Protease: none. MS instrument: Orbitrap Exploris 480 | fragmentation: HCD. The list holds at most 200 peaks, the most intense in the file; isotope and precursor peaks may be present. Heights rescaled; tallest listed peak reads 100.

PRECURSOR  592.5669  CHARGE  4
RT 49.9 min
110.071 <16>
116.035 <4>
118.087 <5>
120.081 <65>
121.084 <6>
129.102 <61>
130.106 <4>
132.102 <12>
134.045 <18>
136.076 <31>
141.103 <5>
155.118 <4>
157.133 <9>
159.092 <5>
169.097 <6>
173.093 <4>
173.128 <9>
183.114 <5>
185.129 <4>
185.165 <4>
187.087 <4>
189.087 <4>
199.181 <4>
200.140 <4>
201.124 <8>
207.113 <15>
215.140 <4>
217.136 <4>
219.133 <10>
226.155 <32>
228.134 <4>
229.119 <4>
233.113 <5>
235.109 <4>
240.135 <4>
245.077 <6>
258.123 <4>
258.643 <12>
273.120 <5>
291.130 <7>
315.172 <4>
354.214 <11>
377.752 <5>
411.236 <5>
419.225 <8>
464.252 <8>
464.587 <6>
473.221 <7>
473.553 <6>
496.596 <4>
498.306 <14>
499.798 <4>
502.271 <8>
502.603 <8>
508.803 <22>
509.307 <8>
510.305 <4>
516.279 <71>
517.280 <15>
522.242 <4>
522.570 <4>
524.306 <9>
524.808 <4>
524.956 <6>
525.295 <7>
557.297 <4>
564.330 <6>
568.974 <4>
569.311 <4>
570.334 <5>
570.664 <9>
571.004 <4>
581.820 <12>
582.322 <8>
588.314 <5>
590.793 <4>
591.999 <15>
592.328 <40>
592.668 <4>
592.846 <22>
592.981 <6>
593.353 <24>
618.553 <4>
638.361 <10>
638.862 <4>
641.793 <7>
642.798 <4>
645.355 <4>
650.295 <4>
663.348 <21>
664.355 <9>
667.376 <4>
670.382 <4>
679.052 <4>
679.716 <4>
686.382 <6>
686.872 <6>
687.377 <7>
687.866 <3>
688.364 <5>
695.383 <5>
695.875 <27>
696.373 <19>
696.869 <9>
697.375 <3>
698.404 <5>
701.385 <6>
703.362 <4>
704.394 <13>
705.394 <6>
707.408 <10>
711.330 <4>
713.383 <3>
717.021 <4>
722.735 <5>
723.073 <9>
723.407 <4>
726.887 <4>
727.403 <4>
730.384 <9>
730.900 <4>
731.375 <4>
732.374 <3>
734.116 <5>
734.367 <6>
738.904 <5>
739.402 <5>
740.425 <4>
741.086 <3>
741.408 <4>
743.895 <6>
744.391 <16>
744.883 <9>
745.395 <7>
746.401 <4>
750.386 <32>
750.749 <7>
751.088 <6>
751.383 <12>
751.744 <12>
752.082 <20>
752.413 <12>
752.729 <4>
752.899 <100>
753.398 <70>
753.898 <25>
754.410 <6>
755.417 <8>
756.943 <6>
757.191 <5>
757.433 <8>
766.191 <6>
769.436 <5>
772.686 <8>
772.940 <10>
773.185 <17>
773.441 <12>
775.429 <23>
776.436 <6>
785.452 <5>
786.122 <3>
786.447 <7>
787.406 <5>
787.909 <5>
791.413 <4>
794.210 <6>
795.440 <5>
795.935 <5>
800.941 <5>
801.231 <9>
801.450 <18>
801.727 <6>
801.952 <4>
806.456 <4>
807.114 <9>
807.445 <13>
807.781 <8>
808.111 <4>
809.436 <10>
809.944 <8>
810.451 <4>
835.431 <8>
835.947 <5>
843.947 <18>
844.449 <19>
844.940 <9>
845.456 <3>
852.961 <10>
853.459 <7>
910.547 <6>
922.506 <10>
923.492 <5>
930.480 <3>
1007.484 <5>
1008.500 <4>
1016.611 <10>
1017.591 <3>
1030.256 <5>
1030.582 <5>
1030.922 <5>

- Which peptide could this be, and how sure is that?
  RIIDKNGIHDLDNISFPKQGS
Estimated probability: 0.99

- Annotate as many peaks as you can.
  - 110.071: imm(H)
- 120.081: imm(F)
- 121.084: imm(F) isotope
- 173.128: internal IS-CO
- 183.114: internal IS-H2O
- 200.140: internal NI-CO
- 201.124: internal IS
- 207.113: internal SF-CO
- 226.155: internal PK
- 228.134: internal NI
- 229.119: internal ID
- 235.109: internal SF
- 258.643: y5^2+
- 273.120: y3-H2O
- 291.130: y3
- 354.214: internal PKQ
- 411.236: internal PKQG
- 419.225: y4
- 464.252: b12^3+
- 464.587: b12^3+ isotope
- 498.306: b4
- 502.271: b13^3+
- 502.603: b13^3+ isotope
- 516.279: y5
- 517.280: y5 isotope
- 524.306: b9^2+
- 524.808: b9^2+ isotope
- 568.974: b15^3+
- 569.311: b15^3+ isotope
- 581.820: b10^2+
- 582.322: b10^2+ isotope
- 588.314: precursor-NH3^4+
- 638.361: b11^2+
- 638.862: b11^2+ isotope
- 663.348: y6
- 664.355: y6 isotope
- 686.872: b12-H2O^2+
- 687.377: b12-H2O^2+ isotope
- 695.875: b12^2+
- 696.373: b12^2+ isotope
- 696.869: b12^2+ 2nd isotope
- 697.375: b12^2+ 3rd isotope
- 743.895: b13-H2O^2+
- 744.391: b13-NH3^2+
- 750.386: y7
- 752.899: b13^2+
- 753.398: b13^2+ isotope
- 753.898: b13^2+ 2nd isotope
- 809.436: b14^2+
- 809.944: b14^2+ isotope
- 810.451: b14^2+ 2nd isotope
- 843.947: b15-H2O^2+
- 844.449: b15-H2O^2+ isotope
- 852.961: b15^2+
- 853.459: b15^2+ isotope
- 910.547: b8